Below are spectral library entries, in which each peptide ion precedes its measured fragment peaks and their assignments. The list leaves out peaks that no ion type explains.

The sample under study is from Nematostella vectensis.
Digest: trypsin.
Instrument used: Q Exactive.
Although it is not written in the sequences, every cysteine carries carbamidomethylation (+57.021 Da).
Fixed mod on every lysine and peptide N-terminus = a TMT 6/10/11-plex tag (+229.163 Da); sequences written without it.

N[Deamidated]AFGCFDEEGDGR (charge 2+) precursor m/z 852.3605
345.20 = 100 [b1]
232.14 = 84 [y2]
1359.52 = 55 [y12]
230.17 = 45 [cleaved tag]
662.27 = 28 [y6]
1042.45 = 16 [b7]
404.19 = 13 [y4]
416.23 = 11 [b2]
175.12 = 11 [y1]
533.23 = 8 [y5]
158.09 = 8 [y1-NH3]
780.35 = 8 [b5]
1472.58 = 8 [b11]
215.11 = 7 [y2-NH3]
120.08 = 7 [immonium F]
1141.42 = 6 [y10]
563.30 = 6 [b3]
620.32 = 6 [b4]
112.09 = 6 [immonium R-NH3]
1171.49 = 5 [b8]
1288.49 = 5 [y11]
644.26 = 4 [y6-H2O]
927.42 = 4 [b6]
1300.52 = 3 [b9]
535.30 = 3 [a3]
387.16 = 3 [y4-NH3]
752.36 = 3 [a5]
133.04 = 2 [immonium C(cam)]
1341.52 = 2 [y12-H2O]
330.14 = 2 [y3-NH3]
102.05 = 2 [immonium E]
Estimated confidence: very high

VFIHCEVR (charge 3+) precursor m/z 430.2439
110.07 = 100 [immonium H]
476.31 = 53 [b2]
563.26 = 37 [y4]
329.24 = 27 [b1]
589.39 = 24 [b3]
700.32 = 23 [y5]
274.19 = 20 [y2]
175.12 = 19 [y1]
120.08 = 13 [immonium F]
230.17 = 10 [cleaved tag]
561.39 = 8 [a3]
290.08 = 7 [internal-CE]
301.24 = 7 [a1]
403.23 = 6 [y3]
448.31 = 6 [a2]
133.04 = 6 [immonium C(cam)]
158.09 = 5 [y1-NH3]
726.45 = 5 [b4]
257.16 = 4 [y2-NH3]
112.09 = 3 [immonium R-NH3]
298.10 = 3 [internal-HC]
546.23 = 3 [y4-NH3]
389.15 = 3 [internal-CEV]
262.08 = 3 [internal-CE-CO]
960.47 = 3 [y7]
813.40 = 2 [y6]
385.22 = 2 [y3-H2O]
427.14 = 2 [internal-HCE]
1015.52 = 2 [b6]
886.48 = 2 [b5]
545.25 = 1 [y4-H2O]
683.29 = 1 [y5-NH3]
409.13 = 1 [internal-HCE-H2O]
Estimated confidence: high

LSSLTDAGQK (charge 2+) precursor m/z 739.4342
230.17 = 100 [cleaved tag]
632.39 = 54 [y4]
846.47 = 48 [b6]
343.25 = 33 [b1]
376.27 = 30 [y1]
1135.61 = 27 [y9]
315.26 = 22 [a1]
561.35 = 19 [y3]
517.32 = 17 [b3]
848.46 = 16 [y6]
430.28 = 16 [b2]
630.40 = 14 [b4]
747.42 = 12 [y5]
1048.58 = 11 [y8]
917.51 = 10 [b7]
1102.59 = 8 [b9]
504.33 = 8 [y2]
961.55 = 7 [y7]
974.53 = 7 [b8]
602.41 = 7 [a4]
489.32 = 4 [a3]
828.46 = 3 [b6-H2O]
1074.59 = 3 [a9]
499.31 = 3 [b3-H2O]
402.29 = 3 [a2]
612.39 = 3 [b4-H2O]
1117.60 = 3 [y9-H2O]
487.31 = 2 [y2-NH3]
615.37 = 2 [y4-NH3]
101.07 = 2 [immonium Q]
Estimated confidence: very high